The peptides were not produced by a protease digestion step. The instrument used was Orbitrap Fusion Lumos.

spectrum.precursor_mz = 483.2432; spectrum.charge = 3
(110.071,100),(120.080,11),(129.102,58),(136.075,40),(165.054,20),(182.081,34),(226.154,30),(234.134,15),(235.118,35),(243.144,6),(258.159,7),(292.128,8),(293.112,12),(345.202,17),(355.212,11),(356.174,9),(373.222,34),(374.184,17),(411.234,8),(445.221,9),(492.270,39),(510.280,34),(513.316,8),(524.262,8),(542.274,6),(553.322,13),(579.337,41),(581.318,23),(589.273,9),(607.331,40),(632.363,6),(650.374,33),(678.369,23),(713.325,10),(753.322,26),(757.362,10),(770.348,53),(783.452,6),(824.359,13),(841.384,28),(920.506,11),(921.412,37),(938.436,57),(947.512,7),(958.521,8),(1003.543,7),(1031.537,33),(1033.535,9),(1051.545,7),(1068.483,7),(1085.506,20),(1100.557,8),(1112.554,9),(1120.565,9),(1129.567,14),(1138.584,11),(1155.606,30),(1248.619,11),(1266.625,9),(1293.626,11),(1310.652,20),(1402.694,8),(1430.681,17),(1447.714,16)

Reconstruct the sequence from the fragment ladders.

Precursor m/z 483.2432 at 3+ works out to 1446.708 Da neutral mass.

Reading the y ions from the C-terminus, with water plus a proton (19.018) as the start:
y1 182.081: +163.063 = Y
y(n) 713.325: +531.244 = residues left unassigned
y(n) 770.348: +57.023 = G
y(n) 841.384: +71.036 = A
y(n) 938.436: +97.052 = P
y(n) 1085.506: +147.070 = F
y(n) 1310.652: +225.146 = a gap that may be K + P (this step gives no order)
Last y -> MH+ (whole peptide): 137.06 = H

b series, reading in from the N-terminus, initial value a proton (1.007):
b2 235.118: +234.111 = a gap that may be A + Y, or F + S, or H + P (this step gives no order)
b4 510.280: +275.162 = a gap that may be F + K (this step gives no order)
b5 607.331: +97.051 = P
b6 678.369: +71.038 = A
b(n) 920.506: +242.137 = a gap that may be E + L/I, or K + N (this step gives no order)
b(n) 1051.545: +131.039 = M
b(n) 1138.584: +87.039 = S
b(n) 1266.625: +128.041 = Q
MH+ - H2O - last b ion: 163.08 = Y

Given the precursor mass, the b ion at 235.118 and the y ion at 1310.652 break bonds that are 97.05 apart: P
Given the precursor mass, the b ion at 235.118 and the y ion at 1085.506 break bonds that are 128.10 apart: K
Given the precursor mass, the b ion at 920.506 and the y ion at 713.325 break bonds that are 185.11 apart: a gap that may be G + K (this step gives no order)

What the steps support is HPKFPAG[185.11 Da]MSQY; they leave the rest open.

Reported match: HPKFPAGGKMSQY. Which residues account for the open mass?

The gap of 185.11 is GK, calculated 185.116.
Peptide mass: 1446.708 Da (calculated).

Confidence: high, 99%
Labelled peaks:
m/z 110.07: imm(H)
m/z 120.08: imm(F)
m/z 136.08: imm(Y)
m/z 182.08: y1
m/z 226.15: internal PK
m/z 235.12: b2
m/z 243.14: internal GGK
m/z 292.13: y2-H2O
m/z 293.11: y2-NH3
m/z 345.20: b3-H2O
m/z 373.22: internal PKF
m/z 374.18: internal GGKM
m/z 411.23: internal PAGGK
m/z 492.27: b4-H2O
m/z 510.28: b4
m/z 542.27: internal PAGGKM
m/z 579.34: a5
m/z 607.33: b5
m/z 650.37: a6
m/z 678.37: b6
m/z 713.33: y6
m/z 753.32: y7-NH3
m/z 770.35: y7
m/z 824.36: y8-NH3
m/z 841.38: y8
m/z 920.51: b9
m/z 921.41: y9-NH3
m/z 938.44: y9
m/z 1033.54: b10-H2O
m/z 1051.55: b10
m/z 1068.48: y10-NH3
m/z 1085.51: y10
m/z 1120.57: b11-H2O
m/z 1138.58: b11
m/z 1248.62: b12-H2O
m/z 1266.63: b12
m/z 1293.63: y12-NH3
m/z 1310.65: y12
m/z 1447.71: prec